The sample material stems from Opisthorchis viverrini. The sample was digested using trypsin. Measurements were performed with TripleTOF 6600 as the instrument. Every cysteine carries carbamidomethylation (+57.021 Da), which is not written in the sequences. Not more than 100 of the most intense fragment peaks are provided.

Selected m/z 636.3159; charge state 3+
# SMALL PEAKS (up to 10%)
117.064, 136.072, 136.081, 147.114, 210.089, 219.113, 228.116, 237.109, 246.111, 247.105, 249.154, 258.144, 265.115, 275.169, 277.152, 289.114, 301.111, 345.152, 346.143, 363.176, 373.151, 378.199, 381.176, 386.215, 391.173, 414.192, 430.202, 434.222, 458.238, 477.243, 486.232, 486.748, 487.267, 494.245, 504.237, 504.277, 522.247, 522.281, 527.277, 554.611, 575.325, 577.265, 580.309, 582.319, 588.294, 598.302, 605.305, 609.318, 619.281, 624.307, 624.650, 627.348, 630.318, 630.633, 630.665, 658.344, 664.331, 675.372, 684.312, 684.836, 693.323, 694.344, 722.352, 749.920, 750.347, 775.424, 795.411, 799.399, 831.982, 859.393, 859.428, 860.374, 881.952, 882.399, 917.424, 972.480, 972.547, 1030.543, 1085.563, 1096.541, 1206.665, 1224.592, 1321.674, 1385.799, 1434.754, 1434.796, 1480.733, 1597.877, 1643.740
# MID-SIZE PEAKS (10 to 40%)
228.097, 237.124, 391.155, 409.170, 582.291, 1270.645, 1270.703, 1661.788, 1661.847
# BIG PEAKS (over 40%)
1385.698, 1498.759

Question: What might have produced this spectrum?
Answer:
1. GSTYIDGQLIHM[Oxidation]ATQQK | very high

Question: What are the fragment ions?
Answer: 1498.759 [y13+], 1385.698 [y12+], 1661.847 [y14+], 1270.645 [y11+], 228.097 [b3-H2O+], 237.124 [internal TY-CO], 409.170 [b4+], 391.155 [b4-H2O+], 1321.674 [y12-CH4SO+], 693.323 [b13-H2O++], 881.952 [y15++], 246.111 [b3+], 265.115 [internal TY], 859.393 [y7+], 247.105 [internal TY-H2O], 522.247 [b5+], 1085.563 [y9+], 722.352 [y6+], 381.176 [a4+], 630.318 [prec-H2O+++], 684.836 [y12-NH3++], 588.294 [y15+++], 619.281 [b6-H2O+], 117.064 [a2+], 430.202 [y7++], 486.748 [y8++], 795.411 [y7-CH4SO+], 504.237 [b5-H2O+], 301.111 [internal DGQ], 554.611 [y14+++], 575.325 [y5+], 1480.733 [y13-H2O+], 277.152 [internal YI], 147.114 [y1+], 258.144 [y2-NH3+], 630.633 [prec-NH3+++], 275.169 [y2+], 504.277 [y4+], 378.199 [internal TYI], 972.480 [y8+], 917.424 [b9-H2O+]